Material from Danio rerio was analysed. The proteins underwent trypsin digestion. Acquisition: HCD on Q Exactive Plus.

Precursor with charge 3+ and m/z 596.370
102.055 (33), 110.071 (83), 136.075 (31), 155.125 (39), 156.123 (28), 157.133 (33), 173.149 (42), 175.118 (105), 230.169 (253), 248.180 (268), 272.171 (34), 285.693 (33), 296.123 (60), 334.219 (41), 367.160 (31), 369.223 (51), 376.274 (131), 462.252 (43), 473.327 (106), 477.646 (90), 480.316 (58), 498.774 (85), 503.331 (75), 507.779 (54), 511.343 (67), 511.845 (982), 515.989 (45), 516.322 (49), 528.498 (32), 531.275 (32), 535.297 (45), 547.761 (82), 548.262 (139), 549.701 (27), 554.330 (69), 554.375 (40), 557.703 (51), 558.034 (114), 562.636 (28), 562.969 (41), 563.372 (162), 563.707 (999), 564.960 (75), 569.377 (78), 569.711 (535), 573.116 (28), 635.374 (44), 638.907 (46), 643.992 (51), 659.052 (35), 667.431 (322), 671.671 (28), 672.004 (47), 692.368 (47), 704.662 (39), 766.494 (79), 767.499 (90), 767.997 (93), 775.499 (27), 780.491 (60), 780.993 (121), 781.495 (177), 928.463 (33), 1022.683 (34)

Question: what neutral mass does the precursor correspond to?
Neutral mass = 3 × (m/z − 1.00728) = 1786.088 Da.

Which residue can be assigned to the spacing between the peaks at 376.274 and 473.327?
The residue mass of proline (P) is 97.053, which matches the gap of 97.053.

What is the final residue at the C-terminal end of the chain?
K (lysine).

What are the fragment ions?
y(1): 376.274
y(2): 473.327
y(3)^2: 285.693
y(4): 667.431
y(4)^2: 334.219
b(5)-H3PO4: 1022.683
b(5)-H3PO4^2: 511.845
p-H3PO4^3: 563.707
whole tag: 230.169

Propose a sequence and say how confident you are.
1) (+229.16)-LRPK(+229.16)S(+79.97)PPPK(+229.16) - 98%

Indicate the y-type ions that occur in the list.
y1, y2, y3 and y4.

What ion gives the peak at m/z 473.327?
m/z 473.327 corresponds to y(2), i.e. the last 2 residues (PK), charge 1+.

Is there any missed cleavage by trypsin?
1, located after K4.

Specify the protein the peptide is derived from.
N(6)-adenosine-methyltransferase non-catalytic subunit METTL14 (mettl14, Q6NZ22), residues 394 to 402.